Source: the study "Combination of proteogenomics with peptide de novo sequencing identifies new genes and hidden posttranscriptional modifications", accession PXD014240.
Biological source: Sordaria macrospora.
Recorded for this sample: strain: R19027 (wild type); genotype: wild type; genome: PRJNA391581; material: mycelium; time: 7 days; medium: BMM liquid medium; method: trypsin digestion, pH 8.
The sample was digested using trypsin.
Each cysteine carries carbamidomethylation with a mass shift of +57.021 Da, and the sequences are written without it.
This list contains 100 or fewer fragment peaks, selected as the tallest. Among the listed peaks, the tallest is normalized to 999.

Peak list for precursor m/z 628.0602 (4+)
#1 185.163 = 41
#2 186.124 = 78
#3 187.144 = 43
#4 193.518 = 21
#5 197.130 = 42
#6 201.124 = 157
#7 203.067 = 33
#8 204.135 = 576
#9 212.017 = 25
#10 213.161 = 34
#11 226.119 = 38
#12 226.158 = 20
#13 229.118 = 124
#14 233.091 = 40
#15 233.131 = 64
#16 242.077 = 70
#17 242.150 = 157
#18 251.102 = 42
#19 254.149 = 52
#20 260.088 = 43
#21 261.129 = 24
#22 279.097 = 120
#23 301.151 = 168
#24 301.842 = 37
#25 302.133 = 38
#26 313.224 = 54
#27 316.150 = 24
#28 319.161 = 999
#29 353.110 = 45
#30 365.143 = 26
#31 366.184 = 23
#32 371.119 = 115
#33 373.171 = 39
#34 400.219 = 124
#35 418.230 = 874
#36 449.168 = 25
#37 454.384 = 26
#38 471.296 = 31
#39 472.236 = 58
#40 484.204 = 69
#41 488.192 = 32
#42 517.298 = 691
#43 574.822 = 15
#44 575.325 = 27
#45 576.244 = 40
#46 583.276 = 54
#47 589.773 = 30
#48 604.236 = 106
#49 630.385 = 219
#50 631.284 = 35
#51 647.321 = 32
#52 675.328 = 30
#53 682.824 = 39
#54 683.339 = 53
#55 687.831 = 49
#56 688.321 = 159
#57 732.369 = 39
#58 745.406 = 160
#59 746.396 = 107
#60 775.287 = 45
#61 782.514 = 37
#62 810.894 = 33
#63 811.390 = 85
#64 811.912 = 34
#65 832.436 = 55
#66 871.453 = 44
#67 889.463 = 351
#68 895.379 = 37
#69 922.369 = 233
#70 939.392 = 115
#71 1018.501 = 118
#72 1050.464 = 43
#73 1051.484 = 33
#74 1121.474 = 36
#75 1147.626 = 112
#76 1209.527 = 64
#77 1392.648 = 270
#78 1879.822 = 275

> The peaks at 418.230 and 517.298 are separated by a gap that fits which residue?
The difference is 99.068, which corresponds to valine (V), residue mass 99.068.

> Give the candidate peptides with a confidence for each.
YDSTHGNFKGTIAVEGSDLVVN[Deamidated]GK
Reliability: 0.99

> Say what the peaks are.
185.163 (int. LV-CO), 186.124 (y2-H2O), 201.124 (int. VE-CO), 203.067 (int. DS), 204.135 (y2), 213.161 (int. LV), 229.118 (int. VE), 242.077 (int. GSD-H2O), 251.102 (a2), 260.088 (int. GSD), 279.097 (b2), 301.151 (y3-H2O), 302.133 (y3-NH3), 316.150 (int. SDL), 319.161 (y3), 373.171 (int. VEGS), 400.219 (y4-H2O), 418.230 (y4), 449.168 (b4-H2O), 517.298 (y5), 576.244 (a5), 604.236 (b5), 630.385 (y6), 687.831 (b13-H2O(2+)), 688.321 (b13-NH3(2+)), 745.406 (y7), 775.287 (b7), 810.894 (b15(2+)), 832.436 (y8), 871.453 (y9-H2O), 889.463 (y9), 922.369 (b8), 1018.501 (y10), 1050.464 (b9), 1392.648 (b13), 1879.822 (b18)

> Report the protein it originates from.
Glyceraldehyde-3-phosphate dehydrogenase (GPD, Q8WZN0), residues 48 to 71.

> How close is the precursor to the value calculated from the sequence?
Calculated m/z 628.0606 implies an error of -0.6 ppm.